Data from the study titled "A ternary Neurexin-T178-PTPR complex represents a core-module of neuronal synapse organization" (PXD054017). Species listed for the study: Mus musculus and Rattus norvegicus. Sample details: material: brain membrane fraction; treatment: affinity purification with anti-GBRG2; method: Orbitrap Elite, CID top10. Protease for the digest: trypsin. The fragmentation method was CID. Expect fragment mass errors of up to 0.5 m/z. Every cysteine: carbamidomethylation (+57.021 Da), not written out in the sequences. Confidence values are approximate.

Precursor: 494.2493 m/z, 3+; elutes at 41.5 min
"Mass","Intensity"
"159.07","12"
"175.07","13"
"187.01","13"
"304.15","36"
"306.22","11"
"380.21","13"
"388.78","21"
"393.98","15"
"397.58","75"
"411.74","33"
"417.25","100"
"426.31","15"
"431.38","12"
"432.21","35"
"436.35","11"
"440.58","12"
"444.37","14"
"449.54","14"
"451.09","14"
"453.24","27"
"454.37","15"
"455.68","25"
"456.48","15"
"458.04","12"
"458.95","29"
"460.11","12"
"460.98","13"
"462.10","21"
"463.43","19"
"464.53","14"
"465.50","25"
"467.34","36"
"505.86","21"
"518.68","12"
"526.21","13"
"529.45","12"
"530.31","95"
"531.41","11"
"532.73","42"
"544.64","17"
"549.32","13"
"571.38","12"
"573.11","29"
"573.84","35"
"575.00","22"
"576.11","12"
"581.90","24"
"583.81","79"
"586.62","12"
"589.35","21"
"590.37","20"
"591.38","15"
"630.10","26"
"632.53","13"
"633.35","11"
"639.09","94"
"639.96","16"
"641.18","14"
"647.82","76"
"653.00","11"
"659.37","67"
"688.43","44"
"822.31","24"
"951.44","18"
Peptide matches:
1. DAQK[+27.9949]HDVELLER [0.90]
Modified residues: formylation on K4
Calculated mass: 1479.7318 Da
Precursor error: -3.8 ppm
Share of listed intensity explained: 46%
Backbone bonds with an ion: 9 of 11
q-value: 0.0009
Fragment assignments: 159.07 = a2, 175.07 = y1, 187.01 = b2, 304.15 = y2, 380.21 = y6++, 411.74 = b7++, 417.25 = y3, 432.21 = y10+++, 453.24 = b4-H2O, 467.34 = b8-H2O++, 505.86 = y8++, 530.31 = y4, 531.41 = y4 13C, 532.73 = b9++, 583.81 = y9++, 589.35 = b10++, 647.82 = y10++, 659.37 = y5, 822.31 = b7, 951.44 = b8